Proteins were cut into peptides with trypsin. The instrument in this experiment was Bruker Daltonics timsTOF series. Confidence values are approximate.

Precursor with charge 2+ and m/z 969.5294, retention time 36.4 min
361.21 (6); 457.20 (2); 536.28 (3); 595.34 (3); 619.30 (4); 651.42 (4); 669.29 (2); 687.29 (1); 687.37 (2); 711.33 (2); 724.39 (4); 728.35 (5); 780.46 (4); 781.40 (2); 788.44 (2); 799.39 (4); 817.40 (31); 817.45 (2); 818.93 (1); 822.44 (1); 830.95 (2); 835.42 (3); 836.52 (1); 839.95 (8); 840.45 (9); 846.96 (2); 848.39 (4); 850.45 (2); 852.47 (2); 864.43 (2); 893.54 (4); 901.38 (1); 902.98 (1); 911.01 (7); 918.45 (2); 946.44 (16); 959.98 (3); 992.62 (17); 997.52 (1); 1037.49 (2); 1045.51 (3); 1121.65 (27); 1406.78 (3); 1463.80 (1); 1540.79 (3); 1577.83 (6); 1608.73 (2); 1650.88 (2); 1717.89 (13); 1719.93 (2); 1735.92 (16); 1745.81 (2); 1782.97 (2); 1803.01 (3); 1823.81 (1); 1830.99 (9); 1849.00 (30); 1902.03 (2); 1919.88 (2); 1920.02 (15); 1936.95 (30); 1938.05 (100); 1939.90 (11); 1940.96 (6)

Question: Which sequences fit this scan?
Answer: GVLKPGVELVEPTSGNTGIA (0.99)

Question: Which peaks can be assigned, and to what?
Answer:
y4 361.21
int. PTSGN 457.20
int. PGVELV 595.34
y7 619.30
b7 651.42
b8 780.46
y9-H2O 799.39
y9 817.40
b17-H2O^2 830.95
b17^2 839.95
b17^2 isotope 840.45
b9 893.54
y10 946.44
b10 992.62
y11 1045.51
b11 1121.65
b14 1406.78
b15 1463.80
y16 1540.79
b16 1577.83
y17-H2O 1650.88
b18-H2O 1717.89
b18 1735.92
b19-H2O 1830.99
b19 1849.00
precursor 1938.05

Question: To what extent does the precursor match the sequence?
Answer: Referenced to the computed m/z of 969.5308, the error is -1.4 ppm.

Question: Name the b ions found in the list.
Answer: b7, b8, b9, b10, b11, b14, b15, b16, b17, b18 and b19.